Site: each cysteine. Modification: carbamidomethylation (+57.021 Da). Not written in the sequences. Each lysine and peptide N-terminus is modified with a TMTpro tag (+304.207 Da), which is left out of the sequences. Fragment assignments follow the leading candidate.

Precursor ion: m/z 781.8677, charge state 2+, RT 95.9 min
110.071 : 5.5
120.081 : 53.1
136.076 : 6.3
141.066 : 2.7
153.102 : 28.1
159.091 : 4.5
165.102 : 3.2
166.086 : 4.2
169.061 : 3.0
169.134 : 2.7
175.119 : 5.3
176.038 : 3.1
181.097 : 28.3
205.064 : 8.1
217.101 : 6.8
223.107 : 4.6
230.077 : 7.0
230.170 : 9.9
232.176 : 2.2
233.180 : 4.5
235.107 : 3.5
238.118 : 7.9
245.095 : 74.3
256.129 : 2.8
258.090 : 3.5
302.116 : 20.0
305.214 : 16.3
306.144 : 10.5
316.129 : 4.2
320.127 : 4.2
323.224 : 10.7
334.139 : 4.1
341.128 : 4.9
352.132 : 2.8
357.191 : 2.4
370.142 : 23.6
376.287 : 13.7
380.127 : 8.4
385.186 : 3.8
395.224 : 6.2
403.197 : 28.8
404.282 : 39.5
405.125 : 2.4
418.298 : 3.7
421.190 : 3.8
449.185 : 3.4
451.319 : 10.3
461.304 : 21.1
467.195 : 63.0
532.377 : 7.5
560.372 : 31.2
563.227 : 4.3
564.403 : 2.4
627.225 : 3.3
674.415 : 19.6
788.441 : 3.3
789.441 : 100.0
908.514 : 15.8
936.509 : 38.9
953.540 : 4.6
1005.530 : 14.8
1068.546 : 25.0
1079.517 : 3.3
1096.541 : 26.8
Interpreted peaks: {"120.081": "Imm-F", "166.086": "y(1)", "205.064": "internal-M(ox)G", "217.101": "internal-PM(ox)-28", "223.107": "y(2)", "230.077": "internal-ND", "245.095": "internal-PM(ox)", "258.090": "internal-CP", "302.116": "internal-PM(ox)G", "305.214": "whole tag", "306.144": "y(3)-64", "352.132": "y(3)-18", "370.142": "y(3)", "376.287": "a(1)", "403.197": "y(4)-64", "404.282": "b(1)", "405.125": "internal-CPM(ox)", "449.185": "y(4)-18", "461.304": "b(2)", "467.195": "y(4)", "532.377": "a(3)", "560.372": "b(3)", "563.227": "y(5)-64", "627.225": "y(5)", "674.415": "b(4)", "789.441": "b(5)", "908.514": "a(6)", "936.509": "b(6)", "1068.546": "a(7)", "1079.517": "b(7)-17", "1096.541": "b(7)"}
Proposed peptides:
1. VGVNDFCPM(ox)GF (prob. 0.98)
Mods: oxidation on M9
Calculated monoisotopic mass: 1561.7230 Da
Error: -1.4 ppm
Share of listed intensity explained: 76%
Backbone bonds with an ion: 10 of 10
Measured neutral mass: 1561.721 Da
Stretches of unproven order: none

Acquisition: The sample was taken from Homo sapiens. Peptides were generated by digestion with trypsin. Mass spectrometer: Orbitrap Exploris 480. Fragmentation method: HCD.